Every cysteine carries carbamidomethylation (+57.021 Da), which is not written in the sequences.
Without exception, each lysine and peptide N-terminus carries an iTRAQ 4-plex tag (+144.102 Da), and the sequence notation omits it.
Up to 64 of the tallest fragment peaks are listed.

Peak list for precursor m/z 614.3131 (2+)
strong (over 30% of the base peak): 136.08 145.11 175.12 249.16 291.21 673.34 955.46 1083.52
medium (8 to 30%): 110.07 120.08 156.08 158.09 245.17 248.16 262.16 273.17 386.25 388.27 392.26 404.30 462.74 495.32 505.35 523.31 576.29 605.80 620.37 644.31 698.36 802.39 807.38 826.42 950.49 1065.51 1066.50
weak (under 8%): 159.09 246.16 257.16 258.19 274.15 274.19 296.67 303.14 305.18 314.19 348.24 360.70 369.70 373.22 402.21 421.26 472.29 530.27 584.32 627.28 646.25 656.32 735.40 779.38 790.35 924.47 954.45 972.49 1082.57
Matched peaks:
y1 175.12
y2 274.19
y3 421.26
y4 584.32
y5 698.36
y6 826.42
y7 955.46
b1 273.17
b2 402.21
b3 530.27
b4 644.31
b5 807.38
b6 954.45
y1-17 158.09
y2-17 257.16
b4-17 627.28
b5-17 790.35
a1 245.17
a5 779.38
precursor-17^2+ 605.80
immonium F 120.08
immonium Y 136.08
cleaved tag 145.11
Proposed peptides:
1. QEQNYFVR (confidence 99%)
PTMs: only the fixed ones | Chemical formula: C52[13C]3H82N15[15N]O16 | Calculated monoisotopic mass: 1226.6166 Da | Explained intensity: 42% | Bonds covered: 7 of 7 | Taxon: Mus musculus | Residues the ladder does not order: none

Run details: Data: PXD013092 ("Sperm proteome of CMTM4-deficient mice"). Source organism: Mus musculus. Cleaved with trypsin. Data were collected on Q Exactive.